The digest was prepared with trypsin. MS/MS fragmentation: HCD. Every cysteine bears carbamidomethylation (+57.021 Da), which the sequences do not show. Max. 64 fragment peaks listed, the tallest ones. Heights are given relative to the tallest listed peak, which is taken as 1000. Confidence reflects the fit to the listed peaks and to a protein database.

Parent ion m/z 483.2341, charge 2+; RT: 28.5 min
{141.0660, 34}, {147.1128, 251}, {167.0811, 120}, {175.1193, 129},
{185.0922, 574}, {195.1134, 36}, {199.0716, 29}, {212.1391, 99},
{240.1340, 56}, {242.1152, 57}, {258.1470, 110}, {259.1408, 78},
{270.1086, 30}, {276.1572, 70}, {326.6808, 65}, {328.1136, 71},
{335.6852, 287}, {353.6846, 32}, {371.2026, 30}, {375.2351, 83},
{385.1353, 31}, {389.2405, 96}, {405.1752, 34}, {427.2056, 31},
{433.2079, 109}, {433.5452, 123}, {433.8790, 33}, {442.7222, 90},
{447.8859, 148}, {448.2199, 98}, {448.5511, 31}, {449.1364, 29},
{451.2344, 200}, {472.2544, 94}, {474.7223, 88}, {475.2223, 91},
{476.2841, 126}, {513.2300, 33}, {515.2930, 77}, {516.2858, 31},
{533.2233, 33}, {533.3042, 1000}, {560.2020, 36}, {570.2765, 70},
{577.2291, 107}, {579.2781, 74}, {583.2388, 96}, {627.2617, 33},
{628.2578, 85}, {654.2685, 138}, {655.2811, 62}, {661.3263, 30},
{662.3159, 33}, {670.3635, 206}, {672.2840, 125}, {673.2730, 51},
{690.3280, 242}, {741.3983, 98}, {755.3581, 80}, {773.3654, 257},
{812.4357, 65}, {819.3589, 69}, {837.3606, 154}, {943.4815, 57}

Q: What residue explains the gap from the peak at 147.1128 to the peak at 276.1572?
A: Gap of 129.0444 observed, consistent with residue mass 129.0426 for glutamate (E).

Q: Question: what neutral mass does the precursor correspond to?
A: Using (m/z − 1.00728) × 2, the mass is 964.454 Da.

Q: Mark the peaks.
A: y7-CH4SO (773.3654) | y1 (147.1128) | y6 (690.3280) | p-CH4SO²⁺ (451.2344) | y7 (837.3606) | y2-H2O (258.1470) | b5 (577.2291) | b2-CH4SO (212.1391) | y3 (389.2405) | p-NH3²⁺ isotope (475.2223) | p-NH3²⁺ (474.7223) | b7-CH4SO (755.3581) | y2 (276.1572) | b7 (819.3589) | b6-NH3 (673.2730) | b5-NH3 (560.2020) | b5-CH4SO (513.2300)

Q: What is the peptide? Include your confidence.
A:
1) KM[Oxidation]GEDLEK, near certain, 99%